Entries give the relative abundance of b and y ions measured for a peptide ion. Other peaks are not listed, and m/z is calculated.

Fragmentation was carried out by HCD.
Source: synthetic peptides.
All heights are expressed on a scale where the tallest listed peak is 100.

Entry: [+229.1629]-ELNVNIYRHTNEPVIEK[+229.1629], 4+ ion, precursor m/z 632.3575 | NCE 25
637.009,100% (b14+++)
603.986,87% (b13+++)
618.402,85% (y3)
856.950,69% (b12++)
505.318,67% (y2)
571.635,57% (b12+++)
407.765,46% (y5++)
955.010,31% (b14++)
674.704,28% (b15+++)
376.276,26% (y1)
814.524,20% (y5)
309.705,18% (y3++)
717.471,13% (y4)
717.718,13% (b16+++)
792.428,10% (b11++)
528.621,7% (b11+++)
586.340,7% (b3)
685.408,7% (b4)
807.944,7% (y11++)
684.883,5% (b9++)
799.451,5% (b5)
616.353,3% (b8++)
735.407,3% (b10++)
864.486,3% (y12++)
921.507,3% (y13++)
472.297,2% (b2)
1011.552,2% (b15++)

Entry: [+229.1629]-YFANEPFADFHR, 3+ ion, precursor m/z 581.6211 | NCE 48
393.234,100% (b1)
540.302,95% (b2)
175.119,64% (y1)
459.246,57% (y3)
611.339,52% (b3)
725.382,38% (b4)
645.310,19% (y5)
792.379,18% (y6)
312.178,11% (y2)
574.273,11% (y4)
889.432,10% (y7)
854.425,9% (b5)

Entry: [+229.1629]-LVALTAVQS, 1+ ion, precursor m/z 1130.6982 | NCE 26
897.597,100% (b7)
798.529,60% (b6)
1025.656,51% (b8)
727.492,42% (b5)
626.444,39% (b4)
513.360,23% (b3)
442.323,16% (b2)
343.254,7% (b1)

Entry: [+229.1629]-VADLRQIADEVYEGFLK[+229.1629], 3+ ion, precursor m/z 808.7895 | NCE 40
515.303,100% (b3)
606.351,65% (b9++)
376.276,58% (y1)
693.450,48% (y4)
670.872,39% (b10++)
955.533,33% (y14++)
489.360,32% (y2)
985.556,26% (y6)
822.492,22% (y5)
329.239,20% (b1)
720.406,18% (b11++)
894.970,15% (b14++)
1211.695,15% (b9)
1213.667,15% (y8)
392.748,13% (b5++)
400.276,13% (b2)
636.428,13% (y3)
628.387,12% (b4)
801.938,10% (b12++)
866.459,10% (b13++)
1340.737,9% (b10)
1084.624,8% (y7)
456.777,6% (b6++)
548.837,5% (b8++)
784.488,5% (b5)
513.319,4% (b7++)
968.504,4% (b15++)
1399.731,4% (y10)
1328.694,3% (y9)
1439.806,3% (b11)
912.546,2% (b6)
1025.046,2% (b16++)
1048.565,2% (y16++)
1096.668,2% (b8)
898.991,1% (y13++)
1013.046,1% (y15++)
1512.815,1% (y11)
1602.869,1% (b12)
1640.873,1% (y12)
1731.911,1% (b13)

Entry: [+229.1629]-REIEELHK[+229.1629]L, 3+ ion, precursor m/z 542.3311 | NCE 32
443.745,100% (b5++)
489.360,99% (y2)
313.713,79% (y3++)
568.817,69% (b7++)
500.287,61% (b6++)
626.419,54% (y3)
499.298,42% (y6++)
370.255,34% (y4++)
379.224,34% (b4++)
886.483,30% (b5)
999.567,22% (b6)
739.503,16% (y4)
258.161,10% (b2++)
757.441,10% (b4)
555.840,7% (y7++)
868.545,7% (y5)
386.271,6% (b1)
434.776,6% (y5++)
314.703,3% (b3++)
515.314,3% (b2)
997.588,3% (y6)
193.639,1% (b1++)
620.361,1% (y8++)